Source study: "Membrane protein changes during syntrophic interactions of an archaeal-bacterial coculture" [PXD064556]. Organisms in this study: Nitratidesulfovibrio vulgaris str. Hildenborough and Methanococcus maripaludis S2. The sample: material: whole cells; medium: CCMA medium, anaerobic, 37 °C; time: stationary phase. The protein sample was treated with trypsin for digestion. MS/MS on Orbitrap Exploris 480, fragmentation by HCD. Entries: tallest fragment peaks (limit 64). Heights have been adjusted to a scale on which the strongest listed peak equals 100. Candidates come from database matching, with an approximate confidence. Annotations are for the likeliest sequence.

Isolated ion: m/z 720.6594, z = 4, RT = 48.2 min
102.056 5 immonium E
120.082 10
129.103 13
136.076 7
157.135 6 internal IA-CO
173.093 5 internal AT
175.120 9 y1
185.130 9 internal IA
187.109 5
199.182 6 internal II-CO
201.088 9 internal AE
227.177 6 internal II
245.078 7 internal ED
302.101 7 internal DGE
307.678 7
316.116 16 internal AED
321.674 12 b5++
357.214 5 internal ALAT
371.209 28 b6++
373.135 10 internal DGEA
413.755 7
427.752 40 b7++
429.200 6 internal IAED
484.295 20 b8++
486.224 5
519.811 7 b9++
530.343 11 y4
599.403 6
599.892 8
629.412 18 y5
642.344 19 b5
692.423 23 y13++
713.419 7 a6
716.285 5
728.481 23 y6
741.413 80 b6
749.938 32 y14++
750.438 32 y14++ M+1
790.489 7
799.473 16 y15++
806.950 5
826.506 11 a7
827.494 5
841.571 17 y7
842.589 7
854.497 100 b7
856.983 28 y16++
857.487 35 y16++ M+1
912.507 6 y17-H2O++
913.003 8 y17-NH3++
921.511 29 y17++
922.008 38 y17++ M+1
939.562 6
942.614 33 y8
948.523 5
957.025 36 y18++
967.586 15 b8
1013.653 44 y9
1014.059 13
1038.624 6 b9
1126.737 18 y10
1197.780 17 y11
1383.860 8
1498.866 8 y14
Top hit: M(ox)QRPLVIIAEDVDGEALATLVVNKLR
Confidence: almost certain
Calculated monoisotopic mass: 2878.5950 Da
Error: +4.7 ppm
Matched intensity: 88%
Backbone bonds with an ion: 18 of 25
Taxon: Nitratidesulfovibrio vulgaris
Precursor neutral mass: 2878.608 Da
Order taken from the database: M1-L5, G14-E15, N23-L25